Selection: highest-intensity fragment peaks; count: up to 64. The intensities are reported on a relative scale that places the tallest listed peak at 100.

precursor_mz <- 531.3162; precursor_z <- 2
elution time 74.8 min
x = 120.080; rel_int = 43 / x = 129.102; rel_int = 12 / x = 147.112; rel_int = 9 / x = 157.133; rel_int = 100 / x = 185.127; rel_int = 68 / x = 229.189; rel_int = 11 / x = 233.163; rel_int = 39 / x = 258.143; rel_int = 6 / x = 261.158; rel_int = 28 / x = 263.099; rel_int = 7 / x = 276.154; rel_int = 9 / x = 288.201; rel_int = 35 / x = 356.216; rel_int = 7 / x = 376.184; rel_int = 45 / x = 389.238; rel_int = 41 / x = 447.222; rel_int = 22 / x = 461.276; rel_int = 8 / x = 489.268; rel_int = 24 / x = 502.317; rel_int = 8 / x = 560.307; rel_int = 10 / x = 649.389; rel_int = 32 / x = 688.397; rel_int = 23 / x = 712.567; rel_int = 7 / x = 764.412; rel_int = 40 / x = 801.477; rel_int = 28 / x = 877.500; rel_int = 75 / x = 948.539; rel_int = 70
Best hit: IALDFILEK [99%]
Modified residues: none | Molecular formula: C51H84N10O14 | Precursor error: +0.9 ppm | Matched intensity: 86% | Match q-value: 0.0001 | From protein: Transcriptional regulator, LysR family (VC_A1020, Q9KKT0) | Position in protein: 226-234 | Observed mass: 1060.618 Da | Residues whose order the peaks leave open: none
Fragment annotation: 147.11 is y1 +K | 276.15 is y2 +E | 389.24 is y3 +L | 502.32 is y4 +I | 649.39 is y5 +F | 764.41 is y6 +D | 877.50 is y7 +L | 948.54 is y8 +A | 185.13 is b2 +IA | 560.31 is b5 +LDF | 129.10 is y1-H2O | 258.14 is y2-H2O | 157.13 is a2 | 233.16 is int FI-CO | 261.16 is int FI | 263.10 is int DF | 356.22 is int ILE | 376.18 is int LDF | 447.22 is int ALDF | 489.27 is int LDFI | 120.08 is immonium F

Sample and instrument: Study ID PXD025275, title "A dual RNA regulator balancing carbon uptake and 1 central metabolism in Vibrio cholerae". The material is from Vibrio cholerae O1 biovar El Tor str. N16961. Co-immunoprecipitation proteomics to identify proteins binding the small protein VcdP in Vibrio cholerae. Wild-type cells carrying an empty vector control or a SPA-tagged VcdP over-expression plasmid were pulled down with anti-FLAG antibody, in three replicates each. Sample conditions: material: cell lysate immunoprecipitate; genotype: wild type with SPA-tagged vcdP over-expression plasmid; treatment: anti-FLAG pull-down; medium: LB; time: mid-log phase. The proteins were cleaved with trypsin. Spectra were recorded on Q Exactive Plus using HCD fragmentation.